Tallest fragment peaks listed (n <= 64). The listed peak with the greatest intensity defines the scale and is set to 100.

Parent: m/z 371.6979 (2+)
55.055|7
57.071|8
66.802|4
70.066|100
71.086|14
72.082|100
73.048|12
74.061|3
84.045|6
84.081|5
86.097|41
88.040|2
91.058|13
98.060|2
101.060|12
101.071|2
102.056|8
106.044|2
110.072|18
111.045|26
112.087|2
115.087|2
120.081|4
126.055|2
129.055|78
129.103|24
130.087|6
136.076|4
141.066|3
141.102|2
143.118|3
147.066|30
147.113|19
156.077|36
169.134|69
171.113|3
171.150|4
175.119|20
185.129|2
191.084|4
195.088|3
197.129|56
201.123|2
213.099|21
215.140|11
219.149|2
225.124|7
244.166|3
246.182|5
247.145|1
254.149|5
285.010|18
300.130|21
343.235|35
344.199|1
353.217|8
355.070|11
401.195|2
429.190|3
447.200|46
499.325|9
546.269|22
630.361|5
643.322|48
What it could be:
1) VPVFSGH [99%]
Calculated mass: 741.3810 Da
Explained intensity: 53%
Backbone bonds with an ion: 6 of 6
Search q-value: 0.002
Source protein: Aspartate-semialdehyde dehydrogenase (asd2, A0ABY3Z7M0)
Protein positions: 248-254
Organism: Streptomyces rimosus
Cleavage: one end was not made by the enzyme
Identified fragments: imm(V) (72.082); imm(P) (70.066); a2 (169.134); b2 (197.129); y6 (643.322); y4 (447.200); y1 (156.077); y5 (546.269); y3 (300.130); y2 (213.099); imm(H) (110.072); imm(F) (120.081); y4-H2O (429.190); y2-H2O (195.088); int(VF-CO) (219.149); int(PVF) (344.199); int(VF) (247.145)

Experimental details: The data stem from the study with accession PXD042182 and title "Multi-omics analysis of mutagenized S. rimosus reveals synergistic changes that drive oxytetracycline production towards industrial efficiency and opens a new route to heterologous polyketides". Derived from Streptomyces rimosus subsp. rimosus. Recorded for this sample: material: cells. Proteolytic enzyme: trypsin. Tandem mass spectra were obtained on Q Exactive HF. Peaks come from MaxQuant's processed lists, in which most multiply charged fragments are given as 1+.